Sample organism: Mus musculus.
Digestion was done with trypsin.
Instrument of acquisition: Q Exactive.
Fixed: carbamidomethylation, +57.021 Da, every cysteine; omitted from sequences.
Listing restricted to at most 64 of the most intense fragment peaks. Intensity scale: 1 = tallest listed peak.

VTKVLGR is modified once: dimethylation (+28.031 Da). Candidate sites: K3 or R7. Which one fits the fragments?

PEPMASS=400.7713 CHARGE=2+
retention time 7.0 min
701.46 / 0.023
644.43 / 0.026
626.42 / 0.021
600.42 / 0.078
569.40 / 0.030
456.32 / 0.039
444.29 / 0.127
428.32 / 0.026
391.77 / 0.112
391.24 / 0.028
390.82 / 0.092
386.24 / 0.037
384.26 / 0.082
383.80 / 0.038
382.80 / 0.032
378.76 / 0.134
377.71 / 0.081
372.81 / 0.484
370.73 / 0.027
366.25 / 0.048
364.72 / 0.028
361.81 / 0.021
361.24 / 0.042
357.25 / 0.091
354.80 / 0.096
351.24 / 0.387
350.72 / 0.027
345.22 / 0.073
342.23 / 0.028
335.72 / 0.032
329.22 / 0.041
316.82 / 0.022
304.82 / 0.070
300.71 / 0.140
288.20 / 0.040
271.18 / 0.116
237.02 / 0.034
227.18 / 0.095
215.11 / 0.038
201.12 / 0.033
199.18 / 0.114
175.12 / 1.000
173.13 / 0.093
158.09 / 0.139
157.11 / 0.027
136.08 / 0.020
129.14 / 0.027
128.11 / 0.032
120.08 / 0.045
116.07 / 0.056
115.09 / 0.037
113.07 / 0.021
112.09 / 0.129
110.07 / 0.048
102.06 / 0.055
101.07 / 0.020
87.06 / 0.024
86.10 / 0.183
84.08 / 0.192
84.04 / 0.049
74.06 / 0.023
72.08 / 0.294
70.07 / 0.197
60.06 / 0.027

Checked against y1 at 175.12, b3 at 357.25 and y4 at 444.29: K3 fits, no fit for R7. The modified site is K3, giving VTK[+28.0313]VLGR.

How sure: very likely, 90%
Annotation: 72.08: immonium V; 74.06: immonium T; 86.10: immonium L/I; 112.09: immonium R-NH3; 157.11: y1-H2O; 158.09: y1-NH3; 173.13: a2; 175.12: y1; 201.12: b2; 215.11: y2-NH3; 300.71: y5++; 342.23: y6-H2O++; 345.22: y3; 351.24: y6++; 357.25: b3; 391.77: p-H2O++; 428.32: a4; 444.29: y4; 456.32: b4; 569.40: b5; 600.42: y5; 626.42: b6; 701.46: y6